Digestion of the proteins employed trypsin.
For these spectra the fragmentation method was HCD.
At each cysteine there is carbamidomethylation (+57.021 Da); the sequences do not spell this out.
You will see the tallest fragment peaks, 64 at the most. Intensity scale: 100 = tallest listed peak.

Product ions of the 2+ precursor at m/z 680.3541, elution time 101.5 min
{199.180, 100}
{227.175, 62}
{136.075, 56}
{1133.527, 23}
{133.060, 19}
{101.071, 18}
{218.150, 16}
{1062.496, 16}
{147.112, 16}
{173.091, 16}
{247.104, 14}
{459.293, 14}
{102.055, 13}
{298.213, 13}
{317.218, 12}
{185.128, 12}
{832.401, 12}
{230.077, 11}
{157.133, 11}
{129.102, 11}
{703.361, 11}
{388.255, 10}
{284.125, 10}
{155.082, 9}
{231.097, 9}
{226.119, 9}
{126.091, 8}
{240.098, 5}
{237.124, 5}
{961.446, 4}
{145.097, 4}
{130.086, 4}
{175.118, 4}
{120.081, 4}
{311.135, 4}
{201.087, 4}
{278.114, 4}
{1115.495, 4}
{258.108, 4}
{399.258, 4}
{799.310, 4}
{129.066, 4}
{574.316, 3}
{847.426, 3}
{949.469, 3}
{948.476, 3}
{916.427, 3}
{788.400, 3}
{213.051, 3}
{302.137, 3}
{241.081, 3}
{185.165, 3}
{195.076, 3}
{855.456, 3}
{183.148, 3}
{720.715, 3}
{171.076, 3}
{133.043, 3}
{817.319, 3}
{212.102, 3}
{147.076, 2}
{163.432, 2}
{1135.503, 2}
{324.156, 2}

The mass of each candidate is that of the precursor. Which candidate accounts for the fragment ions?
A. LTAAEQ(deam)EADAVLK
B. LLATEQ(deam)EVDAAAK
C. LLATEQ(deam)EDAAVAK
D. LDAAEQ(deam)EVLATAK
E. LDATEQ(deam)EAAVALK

C fits best. The number of matched b and y ions is 1 for A, 11 for B, 14 for C, 2 for D and 1 for E.

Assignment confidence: 99%
Explained peaks: 199.180 = a2, 227.175 = b2, 1133.527 = y11, 218.150 = y2, 1062.496 = y10, 147.112 = y1, 173.091 = int AT, 459.293 = y5, 102.055 = imm(E), 298.213 = b3, 317.218 = y3, 185.128 = int LA, 832.401 = y8, 157.133 = int LA-CO, 129.102 = y1-H2O, 703.361 = y7, 388.255 = y4, 284.125 = int ATE-H2O, 155.082 = int AT-H2O, 231.097 = int TE, 961.446 = y9, 145.097 = int AT-CO, 130.086 = y1-NH3, 258.108 = int DAA, 399.258 = b4, 574.316 = y6, 302.137 = int ATE